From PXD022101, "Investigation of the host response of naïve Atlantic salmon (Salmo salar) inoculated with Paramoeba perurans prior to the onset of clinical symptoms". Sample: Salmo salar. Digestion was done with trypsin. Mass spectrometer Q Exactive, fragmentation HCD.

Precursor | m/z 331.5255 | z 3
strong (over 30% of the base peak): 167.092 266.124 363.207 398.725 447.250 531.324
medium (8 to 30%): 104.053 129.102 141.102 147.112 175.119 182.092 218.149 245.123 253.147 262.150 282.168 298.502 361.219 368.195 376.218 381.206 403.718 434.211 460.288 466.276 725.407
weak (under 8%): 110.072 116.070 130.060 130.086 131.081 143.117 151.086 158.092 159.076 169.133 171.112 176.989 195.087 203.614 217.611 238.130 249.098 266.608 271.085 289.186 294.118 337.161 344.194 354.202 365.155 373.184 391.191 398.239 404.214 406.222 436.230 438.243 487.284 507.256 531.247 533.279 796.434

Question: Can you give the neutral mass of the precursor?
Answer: The calculation (m/z − 1.00728) × 3 returns 991.555 Da.

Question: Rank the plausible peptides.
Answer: VPAH(+57.02)AVVSR (0.90)

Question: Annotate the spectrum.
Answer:
175.12 y_1
262.15 y_2
361.22 y_3
460.29 y_4
531.32 y_5
725.41 y_6
363.21 y_6²⁺
796.43 y_7
398.73 y_7²⁺
447.25 y_8²⁺
298.50 y_8³⁺
533.28 b_5
158.09 y_1-NH3
245.12 y_2-NH3
344.19 y_3-NH3
354.20 y_6-H2O²⁺
438.24 y_8-H2O²⁺
169.13 a_2
143.12 int AV-CO
171.11 int AV
238.13 int AH(+57.02)-CO
266.12 int AH(+57.02)
337.16 int AH(+57.02)A
434.21 int PAH(+57.02)A
436.23 int AH(+57.02)AV
110.07 immonium H